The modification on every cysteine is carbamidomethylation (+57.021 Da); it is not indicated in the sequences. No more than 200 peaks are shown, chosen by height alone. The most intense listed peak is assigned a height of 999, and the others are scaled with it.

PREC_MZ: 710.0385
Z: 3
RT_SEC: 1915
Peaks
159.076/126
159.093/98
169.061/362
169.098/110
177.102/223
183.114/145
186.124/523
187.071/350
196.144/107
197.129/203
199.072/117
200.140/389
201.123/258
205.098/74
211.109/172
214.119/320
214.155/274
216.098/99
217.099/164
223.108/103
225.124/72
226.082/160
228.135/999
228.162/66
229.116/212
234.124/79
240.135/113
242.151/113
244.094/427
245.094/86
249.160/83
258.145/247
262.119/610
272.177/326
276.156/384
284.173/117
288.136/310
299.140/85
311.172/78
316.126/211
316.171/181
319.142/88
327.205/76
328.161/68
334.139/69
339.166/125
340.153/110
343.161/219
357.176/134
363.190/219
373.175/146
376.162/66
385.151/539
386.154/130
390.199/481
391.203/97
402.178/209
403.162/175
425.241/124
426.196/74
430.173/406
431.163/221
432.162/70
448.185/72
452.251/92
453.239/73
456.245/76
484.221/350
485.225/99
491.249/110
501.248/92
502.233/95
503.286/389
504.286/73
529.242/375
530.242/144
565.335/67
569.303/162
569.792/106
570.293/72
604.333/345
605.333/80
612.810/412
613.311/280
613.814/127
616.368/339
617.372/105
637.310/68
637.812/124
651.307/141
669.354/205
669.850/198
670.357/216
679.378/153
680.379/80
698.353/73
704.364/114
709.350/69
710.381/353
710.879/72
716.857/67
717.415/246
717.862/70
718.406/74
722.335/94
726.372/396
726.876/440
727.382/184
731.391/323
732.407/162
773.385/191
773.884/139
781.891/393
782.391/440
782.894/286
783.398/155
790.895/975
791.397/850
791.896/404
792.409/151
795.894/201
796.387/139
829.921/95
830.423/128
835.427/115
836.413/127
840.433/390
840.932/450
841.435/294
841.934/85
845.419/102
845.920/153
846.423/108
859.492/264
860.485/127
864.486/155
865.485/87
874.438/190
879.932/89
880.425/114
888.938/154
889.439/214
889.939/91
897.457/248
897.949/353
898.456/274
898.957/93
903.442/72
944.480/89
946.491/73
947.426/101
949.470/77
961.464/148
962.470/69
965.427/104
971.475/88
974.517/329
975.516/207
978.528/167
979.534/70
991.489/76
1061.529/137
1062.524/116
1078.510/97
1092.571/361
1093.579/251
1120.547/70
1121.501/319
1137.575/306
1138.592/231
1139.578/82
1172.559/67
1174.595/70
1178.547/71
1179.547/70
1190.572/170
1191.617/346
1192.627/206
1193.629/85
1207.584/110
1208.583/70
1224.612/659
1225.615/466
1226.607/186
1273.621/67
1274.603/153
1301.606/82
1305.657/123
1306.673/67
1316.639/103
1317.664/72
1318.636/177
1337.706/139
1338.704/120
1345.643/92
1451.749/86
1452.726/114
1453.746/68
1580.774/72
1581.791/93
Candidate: QIDILNIQEDYIKEEHK [strong]
Explained intensity: 9%
Bonds covered: 11 of 16
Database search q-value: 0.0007
Neutral mass: 2127.094 Da
Residues whose order the peaks leave open: Q1-I2, N6-I7, Y11-I12, K13-E15
Annotation: 214.16 [a2], 225.12 [b2-NH3], 242.15 [b2], 284.17 [y2], 339.17 [b3-H2O], 340.15 [b3-NH3], 357.18 [b3], 452.25 [b4-H2O], 453.24 [b4-NH3], 565.34 [b5-H2O], 651.31 [y10-NH3^2], 670.36 [y5], 679.38 [b6-H2O], 680.38 [b6-H2O+i], 704.36 [parent-NH3^3], 773.39 [y12^2], 773.88 [y12^2+i], 829.92 [y13^2], 830.42 [y13^2+i], 946.49 [y7], 991.49 [b16^2], 1061.53 [y8], 1062.52 [y8+i], 1172.56 [y9-H2O], 1190.57 [y9], 1301.61 [y10-NH3], 1318.64 [y10]
Further peaks fit a co-eluting peptide: INVNNFILQSEK [z=2] - 228.14 [b2], 276.16 [y2], 327.21 [b3], 363.19 [y3], 491.25 [y4], 604.33 [y5], 717.42 [y6], 864.49 [y7], 978.53 [y8], 1092.57 [y9]

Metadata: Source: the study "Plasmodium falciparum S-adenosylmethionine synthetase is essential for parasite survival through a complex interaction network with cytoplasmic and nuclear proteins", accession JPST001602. Conditions of this sample: organism: Plasmodium falciparum; strain: NF54; extract: streptavidin pull-down of biotinylated proteins; method: nanoLC-MS/MS Orbitrap Exploris 480 DDA positive mode. The proteins underwent trypsin digestion. Fragment ions were generated by HCD.